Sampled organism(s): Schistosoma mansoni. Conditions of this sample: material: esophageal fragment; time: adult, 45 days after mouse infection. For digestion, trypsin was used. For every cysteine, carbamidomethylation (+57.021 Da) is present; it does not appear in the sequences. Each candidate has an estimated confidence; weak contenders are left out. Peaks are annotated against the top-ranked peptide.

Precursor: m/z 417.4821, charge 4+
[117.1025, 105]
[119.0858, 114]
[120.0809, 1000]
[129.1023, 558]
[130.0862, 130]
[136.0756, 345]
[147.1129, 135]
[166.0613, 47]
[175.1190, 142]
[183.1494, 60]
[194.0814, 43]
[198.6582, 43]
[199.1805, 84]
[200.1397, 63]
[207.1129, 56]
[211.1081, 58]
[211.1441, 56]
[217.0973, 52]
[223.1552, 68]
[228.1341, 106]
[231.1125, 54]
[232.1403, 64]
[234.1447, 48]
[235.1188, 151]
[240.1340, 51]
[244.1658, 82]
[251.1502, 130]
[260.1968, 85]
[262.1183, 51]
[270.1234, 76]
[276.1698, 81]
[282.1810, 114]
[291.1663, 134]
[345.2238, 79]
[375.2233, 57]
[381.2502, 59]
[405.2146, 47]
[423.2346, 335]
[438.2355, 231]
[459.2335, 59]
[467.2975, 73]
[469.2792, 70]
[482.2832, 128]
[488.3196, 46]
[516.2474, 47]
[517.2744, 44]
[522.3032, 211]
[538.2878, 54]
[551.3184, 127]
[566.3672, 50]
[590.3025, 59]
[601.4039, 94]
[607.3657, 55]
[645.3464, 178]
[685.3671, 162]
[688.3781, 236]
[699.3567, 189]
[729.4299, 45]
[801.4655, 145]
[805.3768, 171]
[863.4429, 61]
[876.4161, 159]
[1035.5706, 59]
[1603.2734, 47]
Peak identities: y_1 (147.1129), y_2 (234.1447), y_3 (291.1663), y_4 (438.2355), y_5 (551.3184), y_6 (688.3781), y_7 (801.4655), y_9 (1035.5706), b_2 (228.1341), y_1-H2O (129.1023), y_1-NH3 (130.0862), b_2-NH3 (211.1081), a_2 (200.1397), internal FKE (405.2146), imm(F) (120.0809)
Peptide matches:
1. VQFKEPHIHLFGSK: 99%
Modified residues: none | Elemental formula: C79H119N21O19 | Theoretical neutral mass: 1665.8991 Da | Precursor error: +0.1 ppm | Matched intensity: 40% | Bond coverage: 9 of 13 | Protein match: Glucose-6-phosphate 1-dehydrogenase (A0A5K4F9P4) | Residues: 369-382 | Protein's organism: Schistosoma mansoni | Precursor neutral mass: 1665.899 Da | Stretches of unproven order: V1-Q2, F3-E5, P6-H7